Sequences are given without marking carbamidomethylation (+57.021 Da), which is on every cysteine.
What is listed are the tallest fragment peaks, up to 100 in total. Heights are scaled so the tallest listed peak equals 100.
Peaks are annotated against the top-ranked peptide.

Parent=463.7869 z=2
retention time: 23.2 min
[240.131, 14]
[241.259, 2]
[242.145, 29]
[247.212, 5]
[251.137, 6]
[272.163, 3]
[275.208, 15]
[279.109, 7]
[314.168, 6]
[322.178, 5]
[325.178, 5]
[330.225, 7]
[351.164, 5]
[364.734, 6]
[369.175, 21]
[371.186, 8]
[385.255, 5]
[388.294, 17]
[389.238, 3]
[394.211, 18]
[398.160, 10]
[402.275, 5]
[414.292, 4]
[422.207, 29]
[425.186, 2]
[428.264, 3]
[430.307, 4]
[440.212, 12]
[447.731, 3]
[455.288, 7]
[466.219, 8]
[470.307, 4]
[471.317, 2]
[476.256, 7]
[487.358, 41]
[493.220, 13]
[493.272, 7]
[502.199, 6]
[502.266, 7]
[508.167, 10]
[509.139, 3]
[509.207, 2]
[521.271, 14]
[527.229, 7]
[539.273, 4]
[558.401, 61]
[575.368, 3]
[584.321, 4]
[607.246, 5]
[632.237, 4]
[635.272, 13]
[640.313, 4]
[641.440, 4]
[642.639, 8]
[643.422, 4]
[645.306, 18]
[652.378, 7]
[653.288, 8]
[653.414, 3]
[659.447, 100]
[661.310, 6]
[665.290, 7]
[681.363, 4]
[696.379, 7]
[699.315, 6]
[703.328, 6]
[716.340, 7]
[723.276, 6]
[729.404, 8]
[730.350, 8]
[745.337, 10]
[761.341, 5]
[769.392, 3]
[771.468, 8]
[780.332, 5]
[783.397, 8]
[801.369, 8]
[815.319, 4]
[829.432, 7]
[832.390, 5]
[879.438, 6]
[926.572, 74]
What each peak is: 275.208 = y2 +KK, 388.294 = y3 +L, 487.358 = y4 +V, 558.401 = y5 +A, 659.447 = y6 +T, 330.225 = y6^2, 369.175 = b4, 440.212 = b5 +A, 539.273 = b6 +V, 652.378 = b7 +L, 641.440 = y6-H2O, 351.164 = b4-H2O, 422.207 = b5-H2O, 521.271 = b6-H2O, 240.131 = a3, 926.572 = precursor
Interpretation: N[Ammonia-loss]GITAVLKK
Estimated confidence: 0.55

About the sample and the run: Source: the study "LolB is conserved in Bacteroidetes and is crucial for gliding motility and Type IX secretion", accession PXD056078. The specimen is from Flavobacterium johnsoniae. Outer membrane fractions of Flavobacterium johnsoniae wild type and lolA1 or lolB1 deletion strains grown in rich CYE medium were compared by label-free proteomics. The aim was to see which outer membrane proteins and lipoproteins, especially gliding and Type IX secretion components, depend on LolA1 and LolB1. Digestion was done with trypsin. Instrument used: timsTOF Pro.